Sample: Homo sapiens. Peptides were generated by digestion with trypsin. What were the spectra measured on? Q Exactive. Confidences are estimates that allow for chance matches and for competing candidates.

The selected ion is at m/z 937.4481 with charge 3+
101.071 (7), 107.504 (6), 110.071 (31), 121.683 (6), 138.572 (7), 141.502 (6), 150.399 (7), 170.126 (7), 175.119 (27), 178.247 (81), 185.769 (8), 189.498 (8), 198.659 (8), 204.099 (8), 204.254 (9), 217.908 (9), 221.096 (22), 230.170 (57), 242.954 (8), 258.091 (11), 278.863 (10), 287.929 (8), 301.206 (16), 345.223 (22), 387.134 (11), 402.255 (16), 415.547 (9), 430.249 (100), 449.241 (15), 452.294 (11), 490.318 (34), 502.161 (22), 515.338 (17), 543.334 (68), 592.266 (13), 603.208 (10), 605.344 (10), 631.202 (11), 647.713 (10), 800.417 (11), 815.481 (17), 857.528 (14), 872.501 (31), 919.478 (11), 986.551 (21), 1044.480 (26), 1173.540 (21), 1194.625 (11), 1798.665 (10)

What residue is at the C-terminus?
The residue is lysine (K).

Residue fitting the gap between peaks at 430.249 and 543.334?
Between the peaks lies a gap of 113.085, matching leucine or isoleucine (L/I), for which the residue mass is 113.084.

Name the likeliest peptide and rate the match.
(tmt)-AEIPC(cam)EDEQEQEHNGPLDNK(tmt)
ID confidence: secure

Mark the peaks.
101.071  Q immonium
110.071  H immonium
230.170  intact tag
258.091  int. PC(cam)
301.206  b1
387.134  int. PC(cam)E
402.255  a2
430.249  b2
490.318  y2
502.161  int. PC(cam)ED
515.338  a3
543.334  b3
605.344  y3
631.202  int. PC(cam)EDE
800.417  b5
815.481  y5
872.501  y6
986.551  y7
1044.480  b7

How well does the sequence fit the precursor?
-0.2 ppm, based on a calculated m/z of 937.4483.